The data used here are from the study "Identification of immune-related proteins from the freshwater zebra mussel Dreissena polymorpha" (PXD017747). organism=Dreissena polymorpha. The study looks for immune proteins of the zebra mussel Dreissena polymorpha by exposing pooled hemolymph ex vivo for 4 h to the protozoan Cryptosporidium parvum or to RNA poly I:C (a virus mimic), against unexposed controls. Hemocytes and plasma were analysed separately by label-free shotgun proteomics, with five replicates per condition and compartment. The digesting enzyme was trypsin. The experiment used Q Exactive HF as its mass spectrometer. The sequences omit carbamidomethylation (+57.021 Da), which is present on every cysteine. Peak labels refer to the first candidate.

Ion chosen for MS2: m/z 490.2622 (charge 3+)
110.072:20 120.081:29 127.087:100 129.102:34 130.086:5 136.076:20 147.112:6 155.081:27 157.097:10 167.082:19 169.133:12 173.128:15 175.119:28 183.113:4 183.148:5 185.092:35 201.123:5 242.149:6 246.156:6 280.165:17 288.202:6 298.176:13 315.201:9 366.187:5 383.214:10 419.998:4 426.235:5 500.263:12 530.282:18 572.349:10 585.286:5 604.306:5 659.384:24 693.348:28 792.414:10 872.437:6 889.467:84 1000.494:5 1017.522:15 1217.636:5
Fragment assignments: y1 +R at 175.119, y2 +A at 246.156, y3 +H at 383.214, y4 +F at 530.282, y5 +Y at 693.348, y6 +V at 792.414, y7 +P at 889.467, y8 +Q at 1017.522, y10 +SI at 1217.636, b2 +GP at 155.081, y3-NH3 at 366.187, y7-NH3 at 872.437, y8-NH3 at 1000.494, a2 at 127.087, internal PS-CO at 157.097, internal PS-H2O at 167.082, internal SI-CO at 173.128, internal SI-H2O at 183.113, internal PS at 185.092, internal SI at 201.123, internal IQ at 242.149, internal PSI-H2O at 280.165, internal PSI at 298.176, internal PSIQ at 426.235, imm(H) at 110.072, imm(F) at 120.081, imm(Y) at 136.076
Matches: {"GPPSIQPVYFHAR": "99%"}
Mods: none
Elemental formula: C69H101N19O17
Monoisotopic mass: 1467.7623 Da
Precursor error: +1.7 ppm
Cleavages seen: 10 of 12
Measured neutral mass: 1467.765 Da
Residues whose order the peaks leave open: G1-P2, S4-I5